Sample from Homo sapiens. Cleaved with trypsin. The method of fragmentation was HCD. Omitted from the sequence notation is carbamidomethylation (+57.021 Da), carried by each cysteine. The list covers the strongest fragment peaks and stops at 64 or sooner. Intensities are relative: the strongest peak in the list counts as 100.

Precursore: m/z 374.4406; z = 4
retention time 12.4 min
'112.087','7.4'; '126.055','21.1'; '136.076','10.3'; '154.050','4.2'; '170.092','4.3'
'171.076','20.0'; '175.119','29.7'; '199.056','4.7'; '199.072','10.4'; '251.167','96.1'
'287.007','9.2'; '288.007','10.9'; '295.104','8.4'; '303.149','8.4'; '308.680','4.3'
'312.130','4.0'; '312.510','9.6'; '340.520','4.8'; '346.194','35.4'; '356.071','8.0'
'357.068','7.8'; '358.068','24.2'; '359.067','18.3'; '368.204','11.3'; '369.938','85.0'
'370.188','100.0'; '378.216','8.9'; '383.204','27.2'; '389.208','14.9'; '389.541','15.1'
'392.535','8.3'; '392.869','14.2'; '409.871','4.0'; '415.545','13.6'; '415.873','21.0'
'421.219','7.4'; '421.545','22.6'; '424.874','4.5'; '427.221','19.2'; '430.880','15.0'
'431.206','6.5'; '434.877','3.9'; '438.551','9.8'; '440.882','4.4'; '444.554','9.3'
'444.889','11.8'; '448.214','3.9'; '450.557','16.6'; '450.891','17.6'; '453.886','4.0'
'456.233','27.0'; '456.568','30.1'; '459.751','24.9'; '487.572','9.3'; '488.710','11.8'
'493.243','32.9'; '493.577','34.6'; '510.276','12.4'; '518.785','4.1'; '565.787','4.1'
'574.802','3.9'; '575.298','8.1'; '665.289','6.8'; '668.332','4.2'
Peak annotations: [(370.188, "p-NH3^4+"), (251.167, "y4^2+"), (369.938, "p-H2O^4+"), (346.194, "y8^3+"), (456.568, "y11^3+ isotope"), (175.119, "y1"), (456.233, "y11^3+"), (459.751, "y7-NH3^2+"), (427.221, "y10^3+"), (389.541, "y9^3+ isotope"), (389.208, "y9^3+"), (510.276, "y8-NH3^2+"), (488.710, "b8-H2O^2+"), (199.072, "b2-NH3"), (136.076, "immonium Y"), (312.510, "y7^3+"), (378.216, "y6-NH3^2+"), (112.087, "immonium R-NH3"), (421.219, "int(TYR)"), (440.882, "b11^3+"), (308.680, "y5^2+"), (518.785, "y8^2+"), (312.130, "b3-H2O")]
ID: QSNETYRDAVRR
Chance of being right: 99%
Intensity explained: 54%; Cleavages seen: 8 of 11; Organism: Homo sapiens; Residues whose order the peaks leave open: Y6-R7, A9-R11